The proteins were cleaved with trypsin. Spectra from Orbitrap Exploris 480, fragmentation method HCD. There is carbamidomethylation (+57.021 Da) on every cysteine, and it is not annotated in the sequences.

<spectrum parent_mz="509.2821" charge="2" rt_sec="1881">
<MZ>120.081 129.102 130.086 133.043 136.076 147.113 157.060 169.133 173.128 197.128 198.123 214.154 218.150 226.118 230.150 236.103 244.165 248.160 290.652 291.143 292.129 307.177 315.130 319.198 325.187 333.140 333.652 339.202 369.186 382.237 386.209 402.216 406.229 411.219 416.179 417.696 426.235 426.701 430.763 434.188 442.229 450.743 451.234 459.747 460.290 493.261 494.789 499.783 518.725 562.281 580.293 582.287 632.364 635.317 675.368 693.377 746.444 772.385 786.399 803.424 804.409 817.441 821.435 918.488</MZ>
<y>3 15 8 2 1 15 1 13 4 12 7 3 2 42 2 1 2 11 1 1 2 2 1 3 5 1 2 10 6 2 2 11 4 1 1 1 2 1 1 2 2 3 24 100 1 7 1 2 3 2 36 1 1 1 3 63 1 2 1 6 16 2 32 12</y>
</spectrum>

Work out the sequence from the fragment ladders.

The precursor's neutral mass is 1016.550 Da, given m/z 509.2821 and charge 2+.

y ions: C-terminus first, starting mass water plus a proton (19.018):
y1 147.113: +128.095 = K
y2 248.160: +101.047 = T
y3 319.198: +71.038 = A
y4 406.229: +87.031 = S
y5 493.261: +87.032 = S
y6 580.293: +87.032 = S
y7 693.377: +113.084 = L/I
y8 821.435: +128.058 = Q
y9 918.488: +97.053 = P
Going from the last y ion to the whole peptide (MH+): 99.07 = V

From a start of one proton (1.007), the b ions read from the N-terminal end:
b2 197.128: +196.121 = perhaps P + V (order unknown)
b3 325.187: +128.059 = Q

VPQISSSATK matches; calculated mass 1016.550 Da. The steps do not tell L from I, so the letters chosen there are not shown by the ladders.

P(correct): 99%
Explained peaks:
m/z 129.102: y1-H2O
m/z 130.086: y1-NH3
m/z 147.113: y1
m/z 169.133: a2
m/z 197.128: b2
m/z 198.123: internal PQ-CO
m/z 226.118: internal PQ
m/z 230.150: y2-H2O
m/z 248.160: y2
m/z 290.652: y6++
m/z 307.177: b3-H2O
m/z 319.198: y3
m/z 325.187: b3
m/z 333.140: internal SSSA
m/z 339.202: internal PQI
m/z 402.216: y8-H2O++
m/z 406.229: y4
m/z 411.219: y8++
m/z 426.235: internal PQIS
m/z 450.743: y9-H2O++
m/z 451.234: y9-NH3++
m/z 459.747: y9++
m/z 493.261: y5
m/z 562.281: y6-H2O
m/z 580.293: y6
m/z 675.368: y7-H2O
m/z 693.377: y7
m/z 803.424: y8-H2O
m/z 804.409: y8-NH3
m/z 821.435: y8
m/z 918.488: y9